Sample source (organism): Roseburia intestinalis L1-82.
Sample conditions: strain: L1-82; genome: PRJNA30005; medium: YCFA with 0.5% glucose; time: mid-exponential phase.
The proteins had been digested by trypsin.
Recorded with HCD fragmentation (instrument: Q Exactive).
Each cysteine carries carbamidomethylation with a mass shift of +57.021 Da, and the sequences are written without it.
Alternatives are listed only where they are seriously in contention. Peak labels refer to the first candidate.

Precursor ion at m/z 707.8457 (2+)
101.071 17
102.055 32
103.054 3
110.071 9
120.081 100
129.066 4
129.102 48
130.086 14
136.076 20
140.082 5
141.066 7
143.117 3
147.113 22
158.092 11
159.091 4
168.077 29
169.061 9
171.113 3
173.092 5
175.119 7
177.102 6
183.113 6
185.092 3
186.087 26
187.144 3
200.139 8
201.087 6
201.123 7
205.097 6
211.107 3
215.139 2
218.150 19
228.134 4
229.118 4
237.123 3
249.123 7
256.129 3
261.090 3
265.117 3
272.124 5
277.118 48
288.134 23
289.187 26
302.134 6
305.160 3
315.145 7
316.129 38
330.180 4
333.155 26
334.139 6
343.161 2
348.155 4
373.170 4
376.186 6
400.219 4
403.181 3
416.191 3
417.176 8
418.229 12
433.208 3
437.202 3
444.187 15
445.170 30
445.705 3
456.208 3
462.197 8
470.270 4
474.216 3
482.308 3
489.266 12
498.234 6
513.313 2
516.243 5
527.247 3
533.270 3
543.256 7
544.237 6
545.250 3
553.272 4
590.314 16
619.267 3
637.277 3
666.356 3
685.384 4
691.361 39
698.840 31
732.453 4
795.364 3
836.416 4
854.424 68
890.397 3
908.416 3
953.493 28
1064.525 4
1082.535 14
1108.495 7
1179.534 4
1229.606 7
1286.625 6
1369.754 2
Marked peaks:
101.071  a1
102.055  imm. E
120.081  imm. F
129.102  y1-H2O
130.086  y1-NH3
136.076  imm. Y
147.113  y1
158.092  a2
168.077  b2-H2O
169.061  b2-NH3
173.092  internal TA
177.102  internal GF-CO
186.087  b2
200.139  y2-H2O
201.087  internal AE
201.123  y2-NH3
205.097  internal GF
211.107  internal EV-H2O
218.150  y2
229.118  internal EV
237.123  internal YT-CO
249.123  internal FE-CO
265.117  internal YT
272.124  internal AEA
277.118  internal FE
289.187  y3
302.134  internal TAE
305.160  a3
315.145  b3-H2O
316.129  b3-NH3
333.155  b3
334.139  internal GFE
343.161  internal AEAA
373.170  internal TAEA
376.186  internal FEV
400.219  y4-H2O
403.181  internal TTAE
418.229  y4
433.208  internal GFEV
437.202  internal YTTA
444.187  b4-H2O
445.170  b4-NH3
462.197  b4
489.266  y5
543.256  b5-H2O
544.237  b5-NH3
590.314  y6
691.361  y7
698.840  precursor-H2O++
836.416  y8-H2O
854.424  y8
908.416  b8-H2O
953.493  y9
1064.525  y10-H2O
1082.535  y10
1108.495  b10-H2O
1179.534  b11-H2O
1229.606  y11
1286.625  y12
Putative peptide: QGFEVYTTAEAAK (confident, 99%)
Matched intensity: 84% | Backbone bonds with an ion: 12 of 12 | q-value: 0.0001 | Protein: Ketol-acid reductoisomerase (NADP(+)) (ilvC, C7GFH3) | Organism: Roseburia intestinalis | Measured neutral mass: 1413.677 Da | Order not shown by the fragments: none